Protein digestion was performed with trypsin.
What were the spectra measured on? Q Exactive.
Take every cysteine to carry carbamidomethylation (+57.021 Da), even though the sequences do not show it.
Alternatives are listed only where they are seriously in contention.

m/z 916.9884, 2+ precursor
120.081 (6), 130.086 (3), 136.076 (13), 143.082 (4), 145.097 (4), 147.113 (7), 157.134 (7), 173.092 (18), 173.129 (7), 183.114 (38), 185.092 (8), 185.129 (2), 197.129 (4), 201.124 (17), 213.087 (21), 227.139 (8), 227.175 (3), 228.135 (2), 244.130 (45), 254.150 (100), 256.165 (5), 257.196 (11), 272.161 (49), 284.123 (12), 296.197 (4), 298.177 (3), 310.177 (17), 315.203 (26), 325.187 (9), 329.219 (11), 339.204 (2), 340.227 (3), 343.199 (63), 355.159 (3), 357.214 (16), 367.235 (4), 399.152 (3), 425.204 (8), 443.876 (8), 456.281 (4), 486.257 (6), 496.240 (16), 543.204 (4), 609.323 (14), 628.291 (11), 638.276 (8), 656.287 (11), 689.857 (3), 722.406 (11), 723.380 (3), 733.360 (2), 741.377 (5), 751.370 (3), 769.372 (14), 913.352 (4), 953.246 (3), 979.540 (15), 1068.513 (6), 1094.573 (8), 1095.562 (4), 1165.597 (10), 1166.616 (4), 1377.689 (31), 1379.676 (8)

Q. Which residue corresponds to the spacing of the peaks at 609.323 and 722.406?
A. The spacing of 113.083 matches leucine or isoleucine (L/I), whose residue mass is 113.084.

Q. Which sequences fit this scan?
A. VTAAIPDAN(+0.98)GSLLLADYK
ID confidence: confident, 99%
Alternatives: none in contention

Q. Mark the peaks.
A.
  130.086 y1-NH3
  136.076 Imm-Y
  143.082 internal-AA
  145.097 internal-TA-CO
  147.113 y1
  157.134 internal-AI-CO
  173.092 internal-TA
  173.129 a2
  183.114 b2-H2O
  185.092 internal-PD-CO
  185.129 internal-AI
  201.124 b2
  213.087 internal-PD
  227.175 internal-LL
  244.130 internal-TAA
  254.150 b3-H2O
  256.165 internal-AAI
  272.161 b3
  284.123 internal-PDA
  310.177 y2
  315.203 a4
  325.187 b4-H2O
  343.199 b4
  357.214 internal-TAAI
  399.152 internal-PDAN(+0.98)
  425.204 y3
  456.281 b5
  496.240 y4
  543.204 internal-PDAN(+0.98)GS
  609.323 y5
  722.406 y6
  979.540 y9
  1094.573 y10
  1165.597 y11
  1377.689 y13

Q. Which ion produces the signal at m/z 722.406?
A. The peak at m/z 722.406 comes from y6, that is, the last 6 residues (LLADYK), charge 1+.

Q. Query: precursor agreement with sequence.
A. The error is +3.0 ppm relative to the theoretical m/z of 916.9856.

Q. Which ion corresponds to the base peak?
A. m/z 254.150 is labelled b3-H2O, which refers to the first 3 residues (VTA), charge 1+ after loss of water.

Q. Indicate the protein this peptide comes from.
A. 6-bladed beta-propeller (HMPREF9195_01693, A0AA87TE89, Treponema medium), residues 375 to 392.